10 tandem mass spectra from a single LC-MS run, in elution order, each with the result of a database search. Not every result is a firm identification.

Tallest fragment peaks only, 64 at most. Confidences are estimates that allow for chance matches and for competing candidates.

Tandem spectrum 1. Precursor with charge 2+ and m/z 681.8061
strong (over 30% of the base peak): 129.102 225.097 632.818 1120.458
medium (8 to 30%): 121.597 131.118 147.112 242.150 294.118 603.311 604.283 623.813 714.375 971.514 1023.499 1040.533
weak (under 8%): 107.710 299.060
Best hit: LQEDGSQPAEC(+57.02)K selected as M+1, probability 85%; other, probability 15%
Cleavages seen: 3 of 11
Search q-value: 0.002
Annotated peaks:
mz,ion
129.102,y1-18
147.112,y1
242.150,b2
604.283,y5
1120.458,y10

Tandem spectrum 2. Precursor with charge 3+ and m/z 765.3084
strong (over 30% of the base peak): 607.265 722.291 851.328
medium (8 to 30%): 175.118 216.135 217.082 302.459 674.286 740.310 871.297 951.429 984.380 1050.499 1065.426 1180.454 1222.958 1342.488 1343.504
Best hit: SEDDTHADIQDDVEDEDSTR selected as M+2, probability 99%
Cleavages seen: 10 of 19
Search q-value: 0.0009
Annotated peaks:
mz,ion
175.118,y1
217.082,b2
607.265,y5
722.291,y6
851.328,y7
871.297,b8
984.380,b9
1065.426,y9
1180.454,y10
1342.488,b12

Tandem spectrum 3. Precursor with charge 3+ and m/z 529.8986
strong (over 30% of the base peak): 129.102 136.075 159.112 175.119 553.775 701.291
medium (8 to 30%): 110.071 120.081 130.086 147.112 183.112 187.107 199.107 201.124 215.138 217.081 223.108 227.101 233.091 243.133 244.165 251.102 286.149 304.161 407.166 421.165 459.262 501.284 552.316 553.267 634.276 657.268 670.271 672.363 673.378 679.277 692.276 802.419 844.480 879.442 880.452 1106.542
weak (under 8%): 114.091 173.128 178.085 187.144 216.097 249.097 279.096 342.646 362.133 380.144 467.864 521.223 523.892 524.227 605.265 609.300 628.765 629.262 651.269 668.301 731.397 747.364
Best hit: SVTETGVELSNEER with a calcium ion in place of two protons (+37.947 Da); the site is not settled, probability 40%; other, probability 60%
Annotated peaks:
mz,ion
159.112,a2
175.119,y1
187.107,b2
286.149,y2-18
304.161,y2
467.864,y12^3
523.892,parent-18^3
524.227,parent-17^3
634.276,y5
701.291,y12^2
747.364,y6

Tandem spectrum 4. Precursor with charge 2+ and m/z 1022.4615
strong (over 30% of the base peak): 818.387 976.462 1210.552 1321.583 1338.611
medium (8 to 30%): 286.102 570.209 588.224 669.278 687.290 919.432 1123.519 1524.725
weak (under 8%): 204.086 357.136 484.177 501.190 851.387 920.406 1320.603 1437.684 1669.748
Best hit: DSTAGSSVQSFGTPTNTEEK selected as M+1, probability 90%
Cleavages seen: 8 of 19
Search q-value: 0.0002
Annotated peaks:
mz,ion
286.102,b3-18
357.136,b4-18
501.190,b6-18
588.224,b7-18
687.290,b8-18
818.387,y7
919.432,y8
920.406,b10
976.462,y9
1123.519,y10
1210.552,y11
1320.603,y12-18
1321.583,y12-17
1338.611,y12
1437.684,y13
1524.725,y14

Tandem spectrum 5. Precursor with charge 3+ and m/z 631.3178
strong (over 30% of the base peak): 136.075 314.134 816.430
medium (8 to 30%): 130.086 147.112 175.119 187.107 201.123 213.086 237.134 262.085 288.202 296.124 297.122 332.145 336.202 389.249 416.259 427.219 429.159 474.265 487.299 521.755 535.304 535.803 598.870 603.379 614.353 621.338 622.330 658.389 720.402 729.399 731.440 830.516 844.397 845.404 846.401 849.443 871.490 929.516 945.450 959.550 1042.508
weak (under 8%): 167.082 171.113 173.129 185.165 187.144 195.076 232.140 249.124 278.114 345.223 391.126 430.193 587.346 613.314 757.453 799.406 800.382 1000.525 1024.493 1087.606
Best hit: VHVIGDVEPTDDPAAVEK selected as M+1, probability 99%
Cleavages seen: 9 of 17
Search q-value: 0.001
Annotated peaks:
mz,ion
130.086,y1-17
147.112,y1
237.134,b2
296.124,int(PTD-18)
314.134,int(PTD)
336.202,b3
427.219,int(VEPT)
429.159,int(PTDD)
521.755,y10^2
614.353,y6
621.338,b6
720.402,b7
844.397,y8
845.404,y8 13C
849.443,b8
945.450,y9
1024.493,y10-18
1042.508,y10

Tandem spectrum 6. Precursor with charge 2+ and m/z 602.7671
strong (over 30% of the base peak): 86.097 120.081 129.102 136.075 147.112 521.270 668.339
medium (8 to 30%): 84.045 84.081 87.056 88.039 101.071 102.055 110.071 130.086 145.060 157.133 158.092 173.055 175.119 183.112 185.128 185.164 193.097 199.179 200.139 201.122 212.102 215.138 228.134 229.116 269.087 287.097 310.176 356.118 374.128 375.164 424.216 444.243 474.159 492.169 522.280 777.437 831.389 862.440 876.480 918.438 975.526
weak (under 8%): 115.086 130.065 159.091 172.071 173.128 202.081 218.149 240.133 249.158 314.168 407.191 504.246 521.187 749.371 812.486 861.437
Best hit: N(+0.98)GNSYFPNYK, probability 95%
Cleavages seen: 8 of 9
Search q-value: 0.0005
Annotated peaks:
mz,ion
84.081,immonium K-17
87.056,immonium N
88.039,a1
120.081,immonium F
129.102,y1-18
130.086,y1-17
136.075,immonium Y
145.060,a2
147.112,y1
173.055,b2
269.087,b3-18
287.097,b3
310.176,y2
356.118,b4-18
374.128,b4
375.164,int(PNY)
407.191,y3-17
424.216,y3
504.246,y4-17
521.270,y4
668.339,y5
831.389,y6
918.438,y7

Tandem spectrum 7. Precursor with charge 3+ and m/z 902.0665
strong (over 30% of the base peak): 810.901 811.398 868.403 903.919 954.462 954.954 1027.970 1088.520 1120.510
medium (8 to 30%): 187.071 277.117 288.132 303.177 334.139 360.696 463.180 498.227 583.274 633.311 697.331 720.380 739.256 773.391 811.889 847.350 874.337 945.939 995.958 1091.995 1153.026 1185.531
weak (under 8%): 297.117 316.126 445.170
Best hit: EGFEGQM(+15.99)TADNIEVGIC(+57.02)DANGFRR selected as M+2, probability 98%
Cleavages seen: 13 of 23
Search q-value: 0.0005
Annotated peaks:
mz,ion
187.071,b2
277.117,int(FE)
316.126,b3-18
334.139,b3
360.696,y6^2
445.170,b4-18
463.180,b4
498.227,y8^2
583.274,y10^2
697.331,y12^2
720.380,y6
810.901,y14^2
811.398,y14^2 13C
868.403,y15^2
903.919,y16^2
945.939,y17-17^2
954.462,y17^2
1027.970,y18^2
1091.995,y19^2
1120.510,y20^2

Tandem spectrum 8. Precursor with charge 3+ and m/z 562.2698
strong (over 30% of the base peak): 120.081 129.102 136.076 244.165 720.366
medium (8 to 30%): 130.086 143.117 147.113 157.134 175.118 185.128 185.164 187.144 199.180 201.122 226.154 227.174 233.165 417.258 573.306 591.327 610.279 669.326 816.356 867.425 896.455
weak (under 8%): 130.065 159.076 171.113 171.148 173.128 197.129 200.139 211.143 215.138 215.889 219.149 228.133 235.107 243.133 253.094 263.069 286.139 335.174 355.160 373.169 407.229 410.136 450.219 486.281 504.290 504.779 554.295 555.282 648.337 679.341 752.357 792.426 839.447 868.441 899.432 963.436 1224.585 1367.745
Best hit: RLFSSEFM(+15.99)DFYPK selected as M+2, probability 99%
Cleavages seen: 10 of 12
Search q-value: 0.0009
Annotated peaks:
mz,ion
120.081,immonium F
129.102,y1-18
130.086,y1-17
136.076,immonium Y
147.113,y1
226.154,y2-18
235.107,int(FS)
244.165,y2
263.069,int(M(+15.99)D)
407.229,y3
410.136,int(FM(+15.99)D)
417.258,b3
486.281,b4-18
504.290,b4
554.295,y4
573.306,b5-18
591.327,b5
669.326,y5
720.366,b6
752.357,y6-64
816.356,y6
867.425,b7
899.432,y7-64
963.436,y7

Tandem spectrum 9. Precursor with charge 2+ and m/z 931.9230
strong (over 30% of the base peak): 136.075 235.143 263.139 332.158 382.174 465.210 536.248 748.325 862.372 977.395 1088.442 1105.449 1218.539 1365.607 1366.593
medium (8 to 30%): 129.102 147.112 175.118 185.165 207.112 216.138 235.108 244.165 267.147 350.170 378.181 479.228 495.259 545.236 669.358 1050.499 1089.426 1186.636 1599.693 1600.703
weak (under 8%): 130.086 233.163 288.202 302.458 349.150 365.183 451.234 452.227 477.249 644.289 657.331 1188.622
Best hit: YVSFFLQDNPDASC(+57.02)AK selected as M+1, probability 99%
Cleavages seen: 12 of 15
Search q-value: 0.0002
Annotated peaks:
mz,ion
129.102,y1-18
130.086,y1-17
136.075,immonium Y
147.112,y1
207.112,int(SF-28)
235.108,int(SF)
235.143,a2
263.139,b2
332.158,b3-18
350.170,b3
378.181,y3
382.174,int(SFF)
465.210,y4
479.228,b4-18
495.259,int(SFFL)
536.248,y5
748.325,y7
862.372,y8
977.395,y9
1088.442,y10-17
1105.449,y10
1218.539,y11
1365.607,y12
1599.693,y14
1600.703,y14 13C

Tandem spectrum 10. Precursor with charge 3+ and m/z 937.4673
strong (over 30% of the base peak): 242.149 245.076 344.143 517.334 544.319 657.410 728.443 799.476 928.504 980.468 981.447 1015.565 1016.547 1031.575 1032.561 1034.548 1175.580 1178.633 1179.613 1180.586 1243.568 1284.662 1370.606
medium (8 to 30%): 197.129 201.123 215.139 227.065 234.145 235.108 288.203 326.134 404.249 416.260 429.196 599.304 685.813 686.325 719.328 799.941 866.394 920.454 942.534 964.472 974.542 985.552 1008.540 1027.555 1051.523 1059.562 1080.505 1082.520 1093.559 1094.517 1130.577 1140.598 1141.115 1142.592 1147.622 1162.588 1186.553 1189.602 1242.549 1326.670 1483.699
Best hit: AGIEDIEVHDYQLM(+15.99)FGTDIQLGLSK selected as M+2, probability 99%
Cleavages seen: 13 of 24
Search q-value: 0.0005
Annotated peaks:
mz,ion
234.145,y2
242.149,b3
404.249,y4
517.334,y5
599.304,b6
685.813,b12^2
964.472,b9
974.542,y9
1031.575,y10
1082.520,b19^2
1178.633,y11
1242.549,b11
1370.606,b12
1483.699,b13

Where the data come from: Organism: Nasonia vitripennis. Proteolysis: trypsin. The mass spectrometer was Q Exactive HF.